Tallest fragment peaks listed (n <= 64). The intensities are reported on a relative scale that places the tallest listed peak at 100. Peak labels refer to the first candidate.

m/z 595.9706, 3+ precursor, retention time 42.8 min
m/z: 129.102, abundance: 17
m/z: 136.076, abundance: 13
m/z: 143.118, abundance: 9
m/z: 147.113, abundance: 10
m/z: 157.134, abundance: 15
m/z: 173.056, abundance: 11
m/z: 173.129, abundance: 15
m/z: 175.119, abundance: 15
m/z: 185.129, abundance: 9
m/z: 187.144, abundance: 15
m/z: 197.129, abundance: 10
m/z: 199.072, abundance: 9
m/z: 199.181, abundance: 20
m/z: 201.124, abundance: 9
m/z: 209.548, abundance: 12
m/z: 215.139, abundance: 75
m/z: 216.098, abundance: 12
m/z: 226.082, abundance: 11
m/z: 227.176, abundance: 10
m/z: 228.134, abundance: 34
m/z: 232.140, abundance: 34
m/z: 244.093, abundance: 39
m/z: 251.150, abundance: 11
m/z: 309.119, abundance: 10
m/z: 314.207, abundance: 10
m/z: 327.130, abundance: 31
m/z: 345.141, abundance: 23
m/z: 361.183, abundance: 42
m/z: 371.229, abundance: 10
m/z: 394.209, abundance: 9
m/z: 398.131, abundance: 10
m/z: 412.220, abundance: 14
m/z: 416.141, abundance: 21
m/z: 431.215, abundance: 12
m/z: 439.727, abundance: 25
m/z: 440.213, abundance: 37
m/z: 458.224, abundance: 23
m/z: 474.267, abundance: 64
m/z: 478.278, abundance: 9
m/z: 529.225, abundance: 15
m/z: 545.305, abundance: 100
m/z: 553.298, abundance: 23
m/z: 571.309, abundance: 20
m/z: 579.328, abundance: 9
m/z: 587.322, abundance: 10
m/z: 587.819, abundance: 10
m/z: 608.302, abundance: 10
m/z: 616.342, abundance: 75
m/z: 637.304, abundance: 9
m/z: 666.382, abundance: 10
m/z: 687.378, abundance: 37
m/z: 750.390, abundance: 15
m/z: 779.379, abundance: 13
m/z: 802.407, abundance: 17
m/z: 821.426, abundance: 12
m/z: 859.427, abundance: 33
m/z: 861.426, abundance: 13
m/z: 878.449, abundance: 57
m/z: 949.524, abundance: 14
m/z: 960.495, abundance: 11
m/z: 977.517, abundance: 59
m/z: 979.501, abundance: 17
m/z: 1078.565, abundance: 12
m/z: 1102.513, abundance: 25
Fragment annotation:
- y(1), 175.119
- y(2), 232.140
- y(3), 361.183
- y(4), 474.267
- y(5), 545.305
- y(6), 616.342
- y(7), 687.378
- y(8), 802.407
- y(9), 859.427
- y(12), 1102.513
- y(13)++, 608.302
- b(2), 244.093
- b(3), 345.141
- b(4), 458.224
- b(5), 571.309
- b(2)-H2O, 226.082
- b(3)-H2O, 327.130
- b(4)-H2O, 440.213
- b(5)-H2O, 553.298
- b(6)-H2O, 666.382
- a(2), 216.098
- internal AI-CO, 157.134
- internal DG, 173.056
- internal AI, 185.129
- internal TI-CO, 187.144
- internal TI-H2O, 197.129
- internal II-CO, 199.181
- internal TI, 215.139
- internal II, 227.176
ID: ENTIIIDGAGDAAAIEGR
Confidence: very high
Also possible: none close
Formula: C74H124N22O29
Explained intensity: 61%
Backbone bonds with an ion: 14 of 17
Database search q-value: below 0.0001
Protein: Chaperonin GroEL (groEL, Q0KDR7)
Residues: 328-345
Species: Cupriavidus necator
Residues whose order the peaks leave open: E1-N2, D7-A9

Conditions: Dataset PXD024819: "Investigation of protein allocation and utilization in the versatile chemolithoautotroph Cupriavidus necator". The sample was sourced from Cupriavidus necator H16. The sample: strain: H16 (DSM 428); genome: GCA_000009285.2; material: whole cells; setting: chemostat steady state; medium: minimal medium, ammonium limitation (fructose carbon source); dilution rate: 0.25 per hour. Digestion of the proteins employed trypsin. Peptides were fragmented with HCD and the spectra were recorded on Q Exactive HF.